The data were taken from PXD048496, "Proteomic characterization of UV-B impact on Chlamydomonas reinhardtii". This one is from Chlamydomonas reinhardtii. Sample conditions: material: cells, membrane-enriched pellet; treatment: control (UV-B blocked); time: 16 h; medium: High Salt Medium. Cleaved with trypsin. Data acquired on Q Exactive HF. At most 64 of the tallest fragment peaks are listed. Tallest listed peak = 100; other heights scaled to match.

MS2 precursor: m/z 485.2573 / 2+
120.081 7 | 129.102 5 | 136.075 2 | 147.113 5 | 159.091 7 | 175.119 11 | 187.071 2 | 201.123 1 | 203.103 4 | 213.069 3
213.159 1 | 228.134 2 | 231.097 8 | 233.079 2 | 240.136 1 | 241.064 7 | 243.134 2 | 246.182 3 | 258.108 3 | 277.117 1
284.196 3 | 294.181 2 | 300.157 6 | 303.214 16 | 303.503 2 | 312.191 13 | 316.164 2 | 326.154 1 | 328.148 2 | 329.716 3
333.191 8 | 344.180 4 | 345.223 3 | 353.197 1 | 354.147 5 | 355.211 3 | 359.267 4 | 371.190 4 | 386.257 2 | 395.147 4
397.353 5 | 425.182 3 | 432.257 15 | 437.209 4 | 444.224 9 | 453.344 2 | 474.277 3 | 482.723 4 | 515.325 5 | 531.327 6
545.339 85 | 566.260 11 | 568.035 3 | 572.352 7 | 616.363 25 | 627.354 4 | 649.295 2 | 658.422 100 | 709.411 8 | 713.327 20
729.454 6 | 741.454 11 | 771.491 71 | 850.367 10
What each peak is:
mz,ion
129.10,y1-H2O
147.11,y1
213.07,a2
241.06,b2
246.18,y2
258.11,internal AGE
300.16,internal GEL
326.15,a3
354.15,b3
359.27,y3
371.19,internal IAGE
425.18,b4
545.34,y5
616.36,y6
729.45,y7
Putative peptide: C(pyrocam)PIAGELVK
Estimated confidence: 70%